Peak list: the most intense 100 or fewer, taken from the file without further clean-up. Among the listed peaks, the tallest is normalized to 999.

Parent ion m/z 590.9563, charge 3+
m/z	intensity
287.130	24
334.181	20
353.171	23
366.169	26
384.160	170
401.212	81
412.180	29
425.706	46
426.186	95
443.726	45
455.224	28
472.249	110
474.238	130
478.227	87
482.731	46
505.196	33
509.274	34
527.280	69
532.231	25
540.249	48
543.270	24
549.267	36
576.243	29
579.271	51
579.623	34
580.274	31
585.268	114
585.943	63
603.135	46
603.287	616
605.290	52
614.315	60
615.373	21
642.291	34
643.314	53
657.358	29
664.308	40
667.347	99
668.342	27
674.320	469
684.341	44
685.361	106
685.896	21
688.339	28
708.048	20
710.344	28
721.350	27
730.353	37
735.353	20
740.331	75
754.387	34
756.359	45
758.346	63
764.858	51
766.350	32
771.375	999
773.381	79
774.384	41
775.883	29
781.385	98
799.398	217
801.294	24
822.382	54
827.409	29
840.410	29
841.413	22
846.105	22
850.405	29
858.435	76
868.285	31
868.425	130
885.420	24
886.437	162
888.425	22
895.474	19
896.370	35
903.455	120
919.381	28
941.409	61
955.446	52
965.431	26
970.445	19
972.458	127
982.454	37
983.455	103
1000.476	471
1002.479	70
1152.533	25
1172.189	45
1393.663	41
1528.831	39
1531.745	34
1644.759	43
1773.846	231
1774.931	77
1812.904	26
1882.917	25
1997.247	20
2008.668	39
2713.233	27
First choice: ELQRSANSNPAMAPRE
Assignment confidence: secure
Lower-ranked matches: none found
Molecular formula: C71H119N25O26S | Calculated mass: 1769.8479 Da | Matched intensity: 60% | Bond coverage: 10 of 15 | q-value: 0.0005 | From protein: Somatostatin (Sst, P60041) | Protein positions: 85-100 | Neutral mass: 1769.847 Da
Ions assigned:
- 287.130: y2-17
- 334.181: b6-18^2
- 401.212: y3
- 443.726: b8^2
- 455.224: y4-17
- 472.249: y4
- 478.227: y9-17^2
- 509.274: b4-18
- 549.267: b10^2
- 579.271: y11^2
- 585.268: precursor-17^3
- 603.287: y5
- 614.315: b5
- 667.347: b6-18
- 668.342: b6-17
- 674.320: y6
- 685.361: b6
- 756.359: y14-17^2
- 764.858: y14^2
- 771.375: y7
- 781.385: b7-18
- 799.398: b7
- 858.435: a8
- 868.425: b8-18
- 885.420: y8
- 886.437: b8
- 955.446: y9-17
- 972.458: y9
- 982.454: b9-18
- 983.455: b9-17
- 1000.476: b9

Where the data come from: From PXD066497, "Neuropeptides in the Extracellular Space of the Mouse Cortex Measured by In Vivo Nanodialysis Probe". The sample was taken from Mus musculus. Neuropeptides in the extracellular space of mouse primary somatosensory cortex were sampled in vivo with a membrane-free silicon nanodialysis probe and analysed by LC-MS (DDA-PASEF discovery, PRM-PASEF targeted). Somatosensory cortex tissue extracts were analysed by DDA to build a spectral library and to compare peptides with local mRNA expression. Enzyme field: none; sample not digested. The mass spectrometer used for acquisition was timsTOF Pro.